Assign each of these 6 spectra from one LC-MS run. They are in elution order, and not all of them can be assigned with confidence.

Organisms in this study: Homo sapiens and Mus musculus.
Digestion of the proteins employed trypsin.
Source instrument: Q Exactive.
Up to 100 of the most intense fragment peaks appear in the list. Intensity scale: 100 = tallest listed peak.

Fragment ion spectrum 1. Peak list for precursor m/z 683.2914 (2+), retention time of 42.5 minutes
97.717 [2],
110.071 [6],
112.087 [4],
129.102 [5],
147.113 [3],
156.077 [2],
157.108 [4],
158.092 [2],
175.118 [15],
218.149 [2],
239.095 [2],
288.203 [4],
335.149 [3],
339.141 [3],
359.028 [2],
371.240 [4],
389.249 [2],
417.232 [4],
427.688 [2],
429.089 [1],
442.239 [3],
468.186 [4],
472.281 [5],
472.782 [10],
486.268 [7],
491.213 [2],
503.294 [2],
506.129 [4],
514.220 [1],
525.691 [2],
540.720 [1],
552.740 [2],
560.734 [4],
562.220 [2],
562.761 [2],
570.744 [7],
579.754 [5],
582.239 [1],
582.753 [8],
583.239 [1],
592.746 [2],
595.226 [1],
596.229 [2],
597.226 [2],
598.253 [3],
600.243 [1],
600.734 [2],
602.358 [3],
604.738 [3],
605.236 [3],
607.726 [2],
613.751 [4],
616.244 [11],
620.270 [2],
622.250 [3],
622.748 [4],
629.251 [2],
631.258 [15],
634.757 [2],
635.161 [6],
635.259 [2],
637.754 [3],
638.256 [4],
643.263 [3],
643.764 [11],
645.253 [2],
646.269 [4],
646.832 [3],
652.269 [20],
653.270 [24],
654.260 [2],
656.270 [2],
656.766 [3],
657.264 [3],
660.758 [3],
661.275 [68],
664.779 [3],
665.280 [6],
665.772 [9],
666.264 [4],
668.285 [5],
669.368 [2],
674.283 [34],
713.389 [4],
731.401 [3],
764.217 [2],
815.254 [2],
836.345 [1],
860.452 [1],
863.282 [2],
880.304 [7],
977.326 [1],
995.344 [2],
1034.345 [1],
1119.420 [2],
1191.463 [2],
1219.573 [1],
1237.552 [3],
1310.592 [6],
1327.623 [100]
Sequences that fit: {"SNHEEEVNTLR with a calcium ion in place of two protons (+37.947 Da); the site is not settled": 0.90}
Peaks accounted for: 110.071 [immonium H]; 112.087 [immonium R-17]; 157.108 [y1-18]; 158.092 [y1-17]; 175.118 [y1]; 288.203 [y2]; 339.141 [b3]; 371.240 [y3-18]; 389.249 [y3]; 486.268 [y4-17]; 503.294 [y4]; 506.129 [b4]; 514.220 [y8(2+)]; 582.753 [y9(2+)]; 596.229 [b10(2+)]; 602.358 [y5]; 631.258 [y10-17(2+)]; 635.161 [b5]; 674.283 [parent-18(2+)]; 713.389 [y6-18]; 731.401 [y6]; 764.217 [b6]; 860.452 [y7]; 863.282 [b7]; 977.326 [b8]; 1191.463 [b10]

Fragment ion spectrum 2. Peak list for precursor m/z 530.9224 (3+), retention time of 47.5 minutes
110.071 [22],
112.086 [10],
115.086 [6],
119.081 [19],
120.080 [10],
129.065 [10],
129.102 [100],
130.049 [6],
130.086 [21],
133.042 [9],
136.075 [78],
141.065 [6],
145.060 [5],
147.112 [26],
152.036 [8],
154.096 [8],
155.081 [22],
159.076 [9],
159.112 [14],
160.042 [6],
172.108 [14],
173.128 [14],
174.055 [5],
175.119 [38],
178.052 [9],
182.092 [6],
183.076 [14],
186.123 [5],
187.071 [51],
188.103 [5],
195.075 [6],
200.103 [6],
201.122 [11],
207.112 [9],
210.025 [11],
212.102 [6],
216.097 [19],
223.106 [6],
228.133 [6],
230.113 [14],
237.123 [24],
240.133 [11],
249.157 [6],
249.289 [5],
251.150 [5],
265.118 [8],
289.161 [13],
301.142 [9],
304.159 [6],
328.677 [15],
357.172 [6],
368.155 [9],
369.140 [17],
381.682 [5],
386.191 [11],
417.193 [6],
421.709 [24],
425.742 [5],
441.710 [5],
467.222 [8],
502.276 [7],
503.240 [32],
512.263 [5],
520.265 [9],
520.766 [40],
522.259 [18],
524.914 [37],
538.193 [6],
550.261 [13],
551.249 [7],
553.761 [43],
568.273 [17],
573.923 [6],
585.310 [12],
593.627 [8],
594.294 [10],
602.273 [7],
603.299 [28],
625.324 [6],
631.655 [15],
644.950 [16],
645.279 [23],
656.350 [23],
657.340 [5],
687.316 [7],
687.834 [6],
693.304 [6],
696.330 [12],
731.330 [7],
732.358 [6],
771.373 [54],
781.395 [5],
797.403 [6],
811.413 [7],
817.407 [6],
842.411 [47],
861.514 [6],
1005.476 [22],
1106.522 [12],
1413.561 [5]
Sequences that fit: {"QAGEVTYADAH[+15.9949]KER": 0.75}
Peaks accounted for: 110.071 [immonium H]; 112.086 [immonium R-17]; 129.065 [AG internal]; 136.075 [immonium Y]; 159.076 [GE-28 internal]; 172.108 [a2]; 173.128 [VT-28 internal]; 175.119 [y1]; 182.092 [b2-18]; 183.076 [b2-17]; 187.071 [GE internal]; 200.103 [b2]; 201.122 [VT internal]; 237.123 [TY-28 internal]; 265.118 [TY internal]; 304.159 [y2]; 328.677 [y5(2+)]; 368.155 [b4-18]; 369.140 [b4-17]; 386.191 [y6(2+)]; 421.709 [y7(2+)]; 467.222 [b5-18]; 503.240 [y8(2+)]; 524.914 [parent-18(3+)]; 553.761 [y9(2+)]; 568.273 [b6-18]; 585.310 [y4]; 594.294 [y10-18(2+)]; 603.299 [y10(2+)]; 656.350 [y5]; 696.330 [y12(2+)]; 731.330 [b7-18]; 771.373 [y6]; 842.411 [y7]; 1005.476 [y8]; 1106.522 [y9]

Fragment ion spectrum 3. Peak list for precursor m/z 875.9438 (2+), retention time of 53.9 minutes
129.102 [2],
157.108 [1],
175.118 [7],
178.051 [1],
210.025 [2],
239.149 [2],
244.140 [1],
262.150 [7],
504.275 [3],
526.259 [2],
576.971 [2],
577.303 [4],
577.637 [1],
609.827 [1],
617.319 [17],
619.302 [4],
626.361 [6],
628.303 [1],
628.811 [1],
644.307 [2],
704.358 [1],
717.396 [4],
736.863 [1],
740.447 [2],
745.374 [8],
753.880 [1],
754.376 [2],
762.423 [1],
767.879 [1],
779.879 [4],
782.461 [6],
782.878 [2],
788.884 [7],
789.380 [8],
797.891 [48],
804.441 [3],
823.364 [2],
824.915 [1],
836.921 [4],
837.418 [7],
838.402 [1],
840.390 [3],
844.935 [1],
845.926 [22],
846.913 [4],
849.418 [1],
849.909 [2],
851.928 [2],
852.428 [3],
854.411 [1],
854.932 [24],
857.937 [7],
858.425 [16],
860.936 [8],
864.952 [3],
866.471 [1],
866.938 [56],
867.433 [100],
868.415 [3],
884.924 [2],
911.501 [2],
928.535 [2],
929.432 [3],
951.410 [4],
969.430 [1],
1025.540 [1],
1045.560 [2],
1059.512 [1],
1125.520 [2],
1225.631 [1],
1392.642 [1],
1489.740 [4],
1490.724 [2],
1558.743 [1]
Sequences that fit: {"VRQLERENAELESR with a sodium ion in place of a proton (+21.982 Da) (unlocalised)": 0.90}
Peaks accounted for: 157.108 [y1-18]; 175.118 [y1]; 239.149 [b2-17]; 244.140 [y2-18]; 262.150 [y2]; 504.275 [b8-18(2+)]; 526.259 [y4]; 626.361 [b5]; 736.863 [b12-17(2+)]; 745.374 [b12(2+)]; 779.879 [b13-18(2+)]; 782.461 [b6]; 788.884 [b13(2+)]; 789.380 [b13(2+)+i]; 823.364 [y7-17]; 840.390 [y7]; 866.938 [parent-18(2+)]; 867.433 [parent-17(2+)]; 911.501 [b7]; 951.410 [y8-18]; 969.430 [y8]; 1025.540 [b8]; 1125.520 [y9]; 1225.631 [b10]; 1489.740 [b12]; 1558.743 [b13-18]

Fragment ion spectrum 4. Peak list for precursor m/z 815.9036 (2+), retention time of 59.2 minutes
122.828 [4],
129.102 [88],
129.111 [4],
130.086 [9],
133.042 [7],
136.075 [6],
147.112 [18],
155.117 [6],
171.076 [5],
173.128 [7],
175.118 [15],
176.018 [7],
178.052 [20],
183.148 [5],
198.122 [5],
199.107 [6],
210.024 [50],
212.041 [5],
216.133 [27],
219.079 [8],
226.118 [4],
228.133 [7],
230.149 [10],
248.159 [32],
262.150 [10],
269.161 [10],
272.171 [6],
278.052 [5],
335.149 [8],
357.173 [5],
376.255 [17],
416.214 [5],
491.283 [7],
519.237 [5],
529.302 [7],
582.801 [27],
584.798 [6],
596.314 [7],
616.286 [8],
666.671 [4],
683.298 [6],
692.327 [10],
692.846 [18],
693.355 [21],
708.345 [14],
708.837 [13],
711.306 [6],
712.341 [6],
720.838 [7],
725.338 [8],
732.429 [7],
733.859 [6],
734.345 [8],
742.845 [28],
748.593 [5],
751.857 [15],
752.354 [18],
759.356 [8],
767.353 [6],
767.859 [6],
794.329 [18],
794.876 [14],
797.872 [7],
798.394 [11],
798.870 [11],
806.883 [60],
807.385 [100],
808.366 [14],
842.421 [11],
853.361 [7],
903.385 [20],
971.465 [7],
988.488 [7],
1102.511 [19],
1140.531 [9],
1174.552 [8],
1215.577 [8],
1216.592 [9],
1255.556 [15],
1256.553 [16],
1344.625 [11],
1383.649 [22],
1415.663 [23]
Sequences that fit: {"SKAELMEISEDKTK with a sodium ion in place of a proton (+21.982 Da) (unlocalised)": 0.90}
Peaks accounted for: 129.102 [y1-18]; 130.086 [y1-17]; 147.112 [y1]; 198.122 [b2-18]; 199.107 [b2-17]; 216.133 [b2]; 230.149 [y2-18]; 248.159 [y2]; 269.161 [b3-18]; 376.255 [y3]; 416.214 [b4]; 491.283 [y4]; 529.302 [b5]; 692.327 [b12(2+)]; 708.345 [y12(2+)]; 734.345 [b13-17(2+)]; 742.845 [b13(2+)]; 806.883 [parent-18(2+)]; 807.385 [parent-17(2+)]; 842.421 [y7]; 971.465 [y8]; 1102.511 [y9]; 1140.531 [b10]; 1215.577 [y10]; 1255.556 [b11]; 1256.553 [b11+i]; 1344.625 [y11]; 1383.649 [b12]; 1415.663 [y12]

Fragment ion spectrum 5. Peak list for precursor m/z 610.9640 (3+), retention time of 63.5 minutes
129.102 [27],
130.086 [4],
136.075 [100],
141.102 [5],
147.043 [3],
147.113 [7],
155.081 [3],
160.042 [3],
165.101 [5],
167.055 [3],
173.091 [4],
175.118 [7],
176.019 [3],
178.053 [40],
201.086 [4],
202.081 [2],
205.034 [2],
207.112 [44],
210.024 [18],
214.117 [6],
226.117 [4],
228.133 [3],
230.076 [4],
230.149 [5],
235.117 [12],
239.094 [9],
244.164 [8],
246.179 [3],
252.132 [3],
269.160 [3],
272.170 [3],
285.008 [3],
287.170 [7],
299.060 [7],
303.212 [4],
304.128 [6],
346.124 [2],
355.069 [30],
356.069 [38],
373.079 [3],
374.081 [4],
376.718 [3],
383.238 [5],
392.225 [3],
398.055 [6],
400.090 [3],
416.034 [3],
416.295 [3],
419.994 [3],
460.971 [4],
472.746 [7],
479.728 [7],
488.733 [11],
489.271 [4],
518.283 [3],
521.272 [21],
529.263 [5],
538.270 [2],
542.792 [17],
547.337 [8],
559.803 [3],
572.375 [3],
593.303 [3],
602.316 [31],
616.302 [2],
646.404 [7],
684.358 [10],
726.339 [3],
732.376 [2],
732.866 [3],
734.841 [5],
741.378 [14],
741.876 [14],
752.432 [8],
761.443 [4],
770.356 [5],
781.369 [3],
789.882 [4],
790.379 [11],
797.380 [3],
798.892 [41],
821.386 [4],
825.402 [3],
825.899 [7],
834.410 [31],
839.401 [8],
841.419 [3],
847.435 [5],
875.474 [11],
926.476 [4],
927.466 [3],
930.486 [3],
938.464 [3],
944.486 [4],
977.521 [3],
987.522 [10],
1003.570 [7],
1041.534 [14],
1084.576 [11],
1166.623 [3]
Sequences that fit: {"YAN[+0.9840]NSNYKNDVMIRK": 0.75, "YANN[+0.9840]SNYKNDVMIRK": 0.20}
The doubt is over which residue is modified.
Peaks accounted for, assuming the first: 129.102 [y1-18]; 130.086 [y1-17]; 136.075 [immonium Y]; 147.113 [y1]; 207.112 [a2]; 303.212 [y2]; 416.295 [y3]; 547.337 [y4]; 646.404 [y5]; 684.358 [y11(2+)]; 732.376 [y12-18(2+)]; 732.866 [y12-17(2+)]; 741.378 [y12(2+)]; 741.876 [y12(2+)+i]; 789.882 [y13-18(2+)]; 790.379 [y13-17(2+)]; 798.892 [y13(2+)]; 825.402 [y14-18(2+)]; 825.899 [y14-17(2+)]; 834.410 [y14(2+)]; 875.474 [y7]; 1003.570 [y8]; 1166.623 [y9]

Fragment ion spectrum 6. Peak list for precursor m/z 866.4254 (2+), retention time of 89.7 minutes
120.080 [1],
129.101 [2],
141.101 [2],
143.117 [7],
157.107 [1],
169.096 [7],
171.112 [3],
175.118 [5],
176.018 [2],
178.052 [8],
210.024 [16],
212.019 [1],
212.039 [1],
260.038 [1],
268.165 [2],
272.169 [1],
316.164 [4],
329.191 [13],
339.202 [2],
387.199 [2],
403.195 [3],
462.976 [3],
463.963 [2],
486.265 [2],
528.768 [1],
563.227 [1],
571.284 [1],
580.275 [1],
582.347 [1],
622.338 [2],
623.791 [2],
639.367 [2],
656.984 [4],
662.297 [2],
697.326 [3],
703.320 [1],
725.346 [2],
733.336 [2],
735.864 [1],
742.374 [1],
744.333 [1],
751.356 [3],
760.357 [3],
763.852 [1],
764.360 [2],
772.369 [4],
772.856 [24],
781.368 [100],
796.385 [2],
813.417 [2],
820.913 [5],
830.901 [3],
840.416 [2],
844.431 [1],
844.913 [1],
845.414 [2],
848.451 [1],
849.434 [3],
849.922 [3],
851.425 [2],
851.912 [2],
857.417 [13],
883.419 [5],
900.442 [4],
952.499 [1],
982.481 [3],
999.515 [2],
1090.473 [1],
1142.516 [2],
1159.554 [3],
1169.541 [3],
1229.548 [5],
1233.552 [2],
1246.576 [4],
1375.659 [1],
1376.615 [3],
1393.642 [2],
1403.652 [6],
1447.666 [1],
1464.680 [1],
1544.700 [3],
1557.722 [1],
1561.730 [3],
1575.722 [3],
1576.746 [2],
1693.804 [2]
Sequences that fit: {"GIPAC[+57.0215]EQ[+0.9840]NVSRKDTR": 0.20, "GIPAC[+57.0215]EQN[+0.9840]VSRKDTR": 0.20}
The doubt is over which residue is modified.
Peaks accounted for, assuming the first: 141.101 [PA-28 internal]; 143.117 [a2]; 157.107 [y1-18]; 169.096 [PA internal]; 171.112 [b2]; 175.118 [y1]; 268.165 [b3]; 339.202 [b4]; 697.326 [y11(2+)]; 772.369 [y13-18(2+)]; 772.856 [y13-17(2+)]; 781.368 [y13(2+)]; 857.417 [parent-18(2+)]; 1376.615 [y11-17]; 1393.642 [y11]; 1464.680 [y12]; 1544.700 [y13-17]; 1557.722 [b14]; 1561.730 [y13]